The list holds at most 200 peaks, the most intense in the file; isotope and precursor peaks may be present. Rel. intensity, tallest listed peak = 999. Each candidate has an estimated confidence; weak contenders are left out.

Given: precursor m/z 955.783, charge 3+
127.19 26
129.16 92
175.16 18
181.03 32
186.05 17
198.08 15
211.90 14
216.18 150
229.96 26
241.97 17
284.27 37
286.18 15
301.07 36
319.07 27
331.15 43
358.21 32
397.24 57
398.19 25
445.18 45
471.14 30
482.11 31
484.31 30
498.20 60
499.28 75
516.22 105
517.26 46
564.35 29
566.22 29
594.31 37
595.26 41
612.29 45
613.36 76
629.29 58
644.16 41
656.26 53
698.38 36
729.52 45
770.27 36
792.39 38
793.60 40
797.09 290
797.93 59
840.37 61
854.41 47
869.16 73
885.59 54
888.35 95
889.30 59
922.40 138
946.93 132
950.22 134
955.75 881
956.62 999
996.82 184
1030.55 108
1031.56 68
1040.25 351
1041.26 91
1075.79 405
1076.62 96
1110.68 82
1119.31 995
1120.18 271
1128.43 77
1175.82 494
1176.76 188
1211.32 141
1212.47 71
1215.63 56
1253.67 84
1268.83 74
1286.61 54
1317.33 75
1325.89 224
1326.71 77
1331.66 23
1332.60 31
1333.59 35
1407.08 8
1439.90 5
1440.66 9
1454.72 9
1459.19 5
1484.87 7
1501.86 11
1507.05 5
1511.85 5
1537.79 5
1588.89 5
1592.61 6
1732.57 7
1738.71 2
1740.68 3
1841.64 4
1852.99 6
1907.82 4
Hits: {"SQDNALSASSETSSTLAGKGASSDSEHLK": "firm, 99%"}
Modified residues: none
Calculated monoisotopic mass: 2864.3272 Da
Backbone bonds with an ion: 16 of 28
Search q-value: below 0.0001
Taxon: Mus musculus
Observed mass: 2864.327 Da
Stretches of unproven order: S1-Q2, S10-E11, T12-L16, A21-D24, S25-E26, H27-K29
Identified fragments:
- y3 +HLK, 397.24
- y5 +SE, 613.36
- y10, 1030.55
- y12 +GK, 1215.63
- y13 +A, 1286.61
- y13 2+, 644.16
- y18 2+, 888.35
- y20 2+ +SE, 996.82
- y21 2+ +S, 1040.25
- y22 2+ +A, 1075.79
- y23 2+ +S, 1119.31
- y24 2+ +L, 1175.82
- y25 2+ +A, 1211.32
- y27 2+ +DN, 1325.89
- b2 +SQ, 216.18
- b3 +D, 331.15
- b4 +N, 445.18
- b5 +A, 516.22
- b6 +L, 629.29
- b18 2+, 854.41
- b20 2+ +KG, 946.93
- y1-H2O, 129.16
- y8-NH3, 885.59
- b5-H2O, 498.20
- b5-NH3, 499.28
- b6-NH3, 612.29
- b7-H2O, 698.38
- precursor-H2O 3+, 950.22
- b5 isotope, 517.26
- y10 isotope, 1031.56

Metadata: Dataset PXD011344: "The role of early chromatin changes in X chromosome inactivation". The origin of the sample is Mus musculus. Experimental condition: strain: TX1072 female embryonic stem cell line or derived clone; material: embryonic stem cell nuclear extract; extract: anti-FLAG immunoprecipitation, on-bead digest. Digestion protease: trypsin. Mass spectrometer: Orbitrap Fusion. Fragmentation method: HCD. Expect fragment mass errors of up to 0.5 m/z.